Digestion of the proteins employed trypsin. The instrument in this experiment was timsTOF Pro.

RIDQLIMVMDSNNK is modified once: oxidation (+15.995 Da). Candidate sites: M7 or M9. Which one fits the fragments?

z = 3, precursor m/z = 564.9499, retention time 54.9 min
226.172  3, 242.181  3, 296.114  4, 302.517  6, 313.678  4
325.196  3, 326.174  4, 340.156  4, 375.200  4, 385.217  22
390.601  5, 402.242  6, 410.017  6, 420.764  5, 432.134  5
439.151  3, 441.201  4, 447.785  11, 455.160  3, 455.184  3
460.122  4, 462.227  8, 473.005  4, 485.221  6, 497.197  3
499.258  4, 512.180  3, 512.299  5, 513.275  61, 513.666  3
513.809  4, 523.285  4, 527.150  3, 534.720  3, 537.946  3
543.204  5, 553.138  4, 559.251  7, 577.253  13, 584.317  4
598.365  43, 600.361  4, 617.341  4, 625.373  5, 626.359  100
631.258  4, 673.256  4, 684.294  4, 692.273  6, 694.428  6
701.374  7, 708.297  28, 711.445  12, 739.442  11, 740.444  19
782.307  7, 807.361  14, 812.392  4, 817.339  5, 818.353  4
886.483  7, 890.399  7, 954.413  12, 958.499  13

The residue carrying it is M7: RIDQLIM[+15.9949]VMDSNNK. y6 at 708.297, y7 at 807.361 and b7 at 886.483 will fit M7 but will not fit M9.

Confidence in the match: secure
Annotation:
mz,ion
313.68,b5++
375.20,y3
385.22,b3
462.23,y4
513.28,b4
559.25,y5-H2O
577.25,y5
598.37,a5
626.36,b5
708.30,y6
711.45,a6
739.44,b6
807.36,y7
886.48,b7
890.40,y8-CH4SO